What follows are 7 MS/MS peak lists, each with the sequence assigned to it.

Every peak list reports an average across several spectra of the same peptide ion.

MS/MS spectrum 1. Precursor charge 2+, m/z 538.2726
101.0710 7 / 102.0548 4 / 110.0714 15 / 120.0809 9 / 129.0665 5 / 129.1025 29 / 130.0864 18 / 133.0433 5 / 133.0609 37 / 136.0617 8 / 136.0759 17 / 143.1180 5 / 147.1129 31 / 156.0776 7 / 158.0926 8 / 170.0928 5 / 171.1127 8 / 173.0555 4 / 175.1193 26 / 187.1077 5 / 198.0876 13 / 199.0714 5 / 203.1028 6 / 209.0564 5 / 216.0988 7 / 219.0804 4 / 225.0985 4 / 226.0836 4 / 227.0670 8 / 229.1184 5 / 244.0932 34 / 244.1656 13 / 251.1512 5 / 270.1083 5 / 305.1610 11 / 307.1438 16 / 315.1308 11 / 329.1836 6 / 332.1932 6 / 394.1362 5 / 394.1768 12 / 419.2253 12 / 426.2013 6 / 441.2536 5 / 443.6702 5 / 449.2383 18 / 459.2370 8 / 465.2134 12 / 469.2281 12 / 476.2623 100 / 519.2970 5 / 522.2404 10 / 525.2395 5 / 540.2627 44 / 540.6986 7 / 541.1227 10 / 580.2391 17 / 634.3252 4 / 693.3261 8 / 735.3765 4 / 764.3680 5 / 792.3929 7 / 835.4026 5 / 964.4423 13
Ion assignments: b(6)-H2O 540.2627; y(1) 147.1129; y(1)-H2O 129.1025; y(1)-NH3 130.0864; y(4) 419.2253; b(2) 171.1127; imm Q 101.0710; y(3) 332.1932; b(5)-NH3 426.2013; a(2) 143.1180
Proposed peptide: LGNGTDVSGQK, probability 90%
Protein: 1,2-phenylacetyl-CoA epoxidase, subunit C (paaC, P76079); Species: Escherichia coli

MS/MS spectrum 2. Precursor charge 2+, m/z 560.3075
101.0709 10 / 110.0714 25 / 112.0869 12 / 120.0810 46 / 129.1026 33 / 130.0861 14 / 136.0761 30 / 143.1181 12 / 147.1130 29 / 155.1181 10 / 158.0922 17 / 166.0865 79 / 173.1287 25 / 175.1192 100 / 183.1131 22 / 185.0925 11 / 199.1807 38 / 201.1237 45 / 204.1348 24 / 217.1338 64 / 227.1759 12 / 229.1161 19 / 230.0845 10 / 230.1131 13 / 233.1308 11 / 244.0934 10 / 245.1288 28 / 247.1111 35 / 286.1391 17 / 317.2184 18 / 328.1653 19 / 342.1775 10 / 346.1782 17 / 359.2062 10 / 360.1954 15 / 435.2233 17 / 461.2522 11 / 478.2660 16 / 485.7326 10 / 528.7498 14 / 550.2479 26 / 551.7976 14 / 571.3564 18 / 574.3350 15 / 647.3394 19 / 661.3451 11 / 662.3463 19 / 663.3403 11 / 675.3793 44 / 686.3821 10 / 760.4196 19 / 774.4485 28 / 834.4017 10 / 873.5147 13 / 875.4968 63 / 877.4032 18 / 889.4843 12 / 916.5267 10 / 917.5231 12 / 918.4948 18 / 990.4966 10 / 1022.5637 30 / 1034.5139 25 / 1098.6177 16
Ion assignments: b(2) 247.1111; y(1)-H2O 129.1026; y(1) 147.1130; y(2) 204.1348; y(7) 647.3394; y(8) 760.4196; y(3) 317.2184; b(3) 360.1954; p-NH3^2 551.7976; y(1)-NH3 130.0861
Proposed peptide: V[+15.9949]MLLGSGELGK, probability 90%
Protein: Formate-dependent phosphoribosylglycinamide formyltransferase (purT, P33221); Species: Escherichia coli

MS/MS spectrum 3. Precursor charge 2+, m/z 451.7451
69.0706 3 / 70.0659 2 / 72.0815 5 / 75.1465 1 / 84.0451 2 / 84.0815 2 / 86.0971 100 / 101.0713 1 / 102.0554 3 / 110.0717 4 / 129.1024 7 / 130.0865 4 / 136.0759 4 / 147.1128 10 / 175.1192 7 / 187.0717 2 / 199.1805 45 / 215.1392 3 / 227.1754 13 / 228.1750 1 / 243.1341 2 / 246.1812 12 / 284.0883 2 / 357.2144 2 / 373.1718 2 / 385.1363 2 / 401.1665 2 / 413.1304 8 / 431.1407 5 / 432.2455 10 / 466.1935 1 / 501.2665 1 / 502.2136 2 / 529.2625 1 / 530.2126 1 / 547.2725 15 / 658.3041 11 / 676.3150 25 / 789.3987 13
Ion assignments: imm L/I 86.0971; a(2) 199.1805; y(6) 676.3150; y(5) 547.2725; b(2) 227.1754; y(7) 789.3987; y(2) 246.1812; y(6)-H2O 658.3041; y(1) 147.1128; y(4) 432.2455; y(1)-H2O 129.1024; imm V 72.0815; internal EN[+0.9840]GE 431.1407; y(1)-NH3 130.0865; imm E 102.0554; internal LE-CO 215.1392; internal N[+0.9840]GEV 401.1665; internal LE 243.1341; imm K-NH3 84.0815; internal GE 187.0717; imm E-H2O 84.0451; y(3)-H2O 357.2144; y(2)-H2O 228.1750; y(5)-H2O 529.2625
Proposed peptide: ILEN[+0.9840]GEVK, probability 99%
Protein: Co-chaperonin GroES (groES, P0A6F9); Species: Escherichia coli

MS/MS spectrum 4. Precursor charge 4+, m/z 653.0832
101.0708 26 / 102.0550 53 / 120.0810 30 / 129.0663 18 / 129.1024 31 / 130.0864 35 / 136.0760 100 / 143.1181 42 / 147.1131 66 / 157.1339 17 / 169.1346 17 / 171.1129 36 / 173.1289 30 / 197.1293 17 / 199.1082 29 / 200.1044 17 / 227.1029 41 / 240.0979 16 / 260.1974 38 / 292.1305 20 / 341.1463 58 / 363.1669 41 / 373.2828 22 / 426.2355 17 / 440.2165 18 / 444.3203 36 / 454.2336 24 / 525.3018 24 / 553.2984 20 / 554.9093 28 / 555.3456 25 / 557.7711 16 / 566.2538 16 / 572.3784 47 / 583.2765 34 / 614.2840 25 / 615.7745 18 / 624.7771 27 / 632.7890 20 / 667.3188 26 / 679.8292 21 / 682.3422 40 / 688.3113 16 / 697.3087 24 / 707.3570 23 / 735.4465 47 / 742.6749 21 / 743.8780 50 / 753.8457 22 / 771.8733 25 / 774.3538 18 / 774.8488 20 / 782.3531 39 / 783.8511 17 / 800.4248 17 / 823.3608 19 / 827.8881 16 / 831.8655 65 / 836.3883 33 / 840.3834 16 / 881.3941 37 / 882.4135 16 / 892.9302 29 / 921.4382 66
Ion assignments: imm Y 136.0760; y(1) 147.1131; b(8)-H2O 921.4382; internal PEN 341.1463; imm E 102.0550; y(13)^2 743.8780; y(5) 572.3784; y(6) 735.4465; internal YQA 363.1669; b(6) 682.3422; y(2) 260.1974; y(4) 444.3203; y(1)-NH3 130.0864; internal PENLE 583.2765; y(1)-H2O 129.1024; imm Q 101.0708; y(5)-NH3 555.3456; internal PENL 454.2336; a(5) 525.3018; y(3) 373.2828; b(5) 553.2984; b(4) 440.2165; a(2) 169.1346; b(2) 197.1293; y(14)^2 800.4248
Proposed peptide: VPENLEEQAISLVGEDLYQALIK plus a potassium ion in place of a proton (+37.956 Da), site not determined, probability 99%
Protein: UDP-galactopyranose mutase (glf, P37747); Species: Escherichia coli

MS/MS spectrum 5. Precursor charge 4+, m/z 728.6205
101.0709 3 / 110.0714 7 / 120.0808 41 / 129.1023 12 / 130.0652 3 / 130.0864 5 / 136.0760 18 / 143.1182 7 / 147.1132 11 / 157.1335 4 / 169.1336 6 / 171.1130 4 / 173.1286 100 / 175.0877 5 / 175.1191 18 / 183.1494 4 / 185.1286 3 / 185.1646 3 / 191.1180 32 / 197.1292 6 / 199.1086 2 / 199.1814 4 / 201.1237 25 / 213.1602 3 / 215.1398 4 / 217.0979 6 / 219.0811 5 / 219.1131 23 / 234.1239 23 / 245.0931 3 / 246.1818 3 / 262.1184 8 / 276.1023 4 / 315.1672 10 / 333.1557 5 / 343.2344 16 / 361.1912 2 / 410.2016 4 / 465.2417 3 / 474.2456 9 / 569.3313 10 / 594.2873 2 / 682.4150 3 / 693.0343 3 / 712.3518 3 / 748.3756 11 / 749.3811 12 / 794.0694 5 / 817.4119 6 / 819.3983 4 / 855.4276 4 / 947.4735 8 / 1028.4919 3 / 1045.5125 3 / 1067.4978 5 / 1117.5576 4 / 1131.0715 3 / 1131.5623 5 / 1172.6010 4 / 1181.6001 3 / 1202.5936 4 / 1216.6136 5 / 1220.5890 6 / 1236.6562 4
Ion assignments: a(2) 173.1286; imm F 120.0808; internal FA-CO 191.1180; b(2) 201.1237; internal FA 219.1131; internal NF-CO 234.1239; imm Y 136.0760; y(3) 343.2344; y(1)-H2O 129.1023; y(1) 147.1132; b(3) 315.1672; y(5) 569.3313; internal NF 262.1184; internal GL-CO 143.1182; internal PV-CO 169.1336; y(12) 1220.5890; internal PV 197.1292; y(23)^3 817.4119; internal NFA 333.1557; y(21)-NH3^2+i 1131.5623; y(1)-NH3 130.0864; y(23)-H2O^2 1216.6136; internal IA-CO 157.1335; internal GL 171.1130; y(12)-H2O 1202.5936; y(22)-NH3^2 1181.6001; y(2) 246.1818; y(6) 682.4150; internal VI-CO 185.1646; y(21)-NH3^2 1131.0715; internal IA 185.1286; internal VI 213.1602
Proposed peptide: SLNFATSDNRPLYVIASDGGLLPEPVK plus a potassium ion in place of a proton (+37.956 Da), site not determined, probability 90%
Protein: Multicopper oxidase CueO (cueO, P36649); Species: Escherichia coli

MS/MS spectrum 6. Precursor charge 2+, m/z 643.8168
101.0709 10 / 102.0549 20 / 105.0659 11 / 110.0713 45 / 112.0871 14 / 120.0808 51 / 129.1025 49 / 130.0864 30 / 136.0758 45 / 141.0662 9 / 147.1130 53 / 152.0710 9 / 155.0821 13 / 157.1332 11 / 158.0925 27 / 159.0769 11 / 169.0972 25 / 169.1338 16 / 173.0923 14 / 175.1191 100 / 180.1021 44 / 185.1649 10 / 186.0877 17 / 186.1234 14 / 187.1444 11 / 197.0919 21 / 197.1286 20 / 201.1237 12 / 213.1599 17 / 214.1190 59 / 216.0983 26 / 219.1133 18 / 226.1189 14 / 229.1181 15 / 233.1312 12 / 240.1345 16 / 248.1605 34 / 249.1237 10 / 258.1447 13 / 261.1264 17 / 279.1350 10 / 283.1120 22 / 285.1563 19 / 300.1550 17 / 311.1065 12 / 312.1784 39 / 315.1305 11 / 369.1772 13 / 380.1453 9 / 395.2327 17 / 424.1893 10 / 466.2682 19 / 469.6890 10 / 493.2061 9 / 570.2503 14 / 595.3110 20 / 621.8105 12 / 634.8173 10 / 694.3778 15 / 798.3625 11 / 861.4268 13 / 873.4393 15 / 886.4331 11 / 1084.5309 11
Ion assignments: b(2) 214.1190; y(1) 147.1130; imm F 120.0808; y(1)-H2O 129.1025; imm Y 136.0758; y(2) 248.1605; y(1)-NH3 130.0864; b(2)-NH3 197.0919; y(5) 595.3110; imm E 102.0549; y(4) 466.2682; b(3) 285.1563; y(3) 395.2327; internal VEA 300.1550; y(7) 873.4393; y(6) 694.3778; a(2) 186.1234; internal NAE 315.1305; p-H2O^2 634.8173; internal AEY[+15.9949] 380.1453
Proposed peptide: VNAEY[+15.9949]VEAFTK, probability 99%
Protein: ATP synthase subunit alpha (atpA, P0ABB0); Species: Escherichia coli

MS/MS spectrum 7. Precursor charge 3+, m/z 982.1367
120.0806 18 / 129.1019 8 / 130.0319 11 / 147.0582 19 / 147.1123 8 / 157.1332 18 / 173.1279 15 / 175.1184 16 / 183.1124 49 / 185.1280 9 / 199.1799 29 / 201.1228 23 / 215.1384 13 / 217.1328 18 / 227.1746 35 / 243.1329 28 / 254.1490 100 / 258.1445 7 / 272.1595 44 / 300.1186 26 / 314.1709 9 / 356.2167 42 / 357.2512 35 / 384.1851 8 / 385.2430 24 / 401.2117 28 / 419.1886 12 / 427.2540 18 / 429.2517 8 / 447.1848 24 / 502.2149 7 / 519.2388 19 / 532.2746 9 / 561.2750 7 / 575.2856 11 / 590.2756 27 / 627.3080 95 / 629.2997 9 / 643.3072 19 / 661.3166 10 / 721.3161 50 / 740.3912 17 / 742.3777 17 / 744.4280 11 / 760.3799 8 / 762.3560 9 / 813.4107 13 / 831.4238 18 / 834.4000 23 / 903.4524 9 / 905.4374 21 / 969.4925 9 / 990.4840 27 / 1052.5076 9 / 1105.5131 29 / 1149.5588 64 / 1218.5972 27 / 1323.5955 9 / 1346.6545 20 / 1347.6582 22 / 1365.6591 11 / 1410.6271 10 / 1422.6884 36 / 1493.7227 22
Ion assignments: b(3)-H2O 254.1490; y(10) 1149.5588; y(6) 721.3161; b(2)-H2O 183.1124; b(3) 272.1595; a(4) 357.2512; y(5) 590.2756; internal PSD 300.1186; b(4) 385.2430; internal PSDF 447.1848; y(7) 834.4000; b(2) 201.1228; y(8) 905.4374; y(4) 519.2388; imm F 120.0806; b(8) 831.4238; a(2) 173.1279; b(8)-H2O 813.4107; y(10)^2 575.2856; internal PSDFIT 661.3166; y(9) 1052.5076; y(1)-H2O 129.1019; internal PFAI 429.2517; y(1) 147.1123; y(2)-H2O 258.1445; y(4)-NH3 502.2149
Proposed peptide: VTAIPSDFITVASTES[+15.9949]C[+57.0215]PFAIMANEEK, probability 90%
Protein: GMP synthase [glutamine-hydrolyzing] (guaA, P04079); Species: Escherichia coli

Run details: Organism of origin: Escherichia coli. The peptide ions were fragmented by HCD.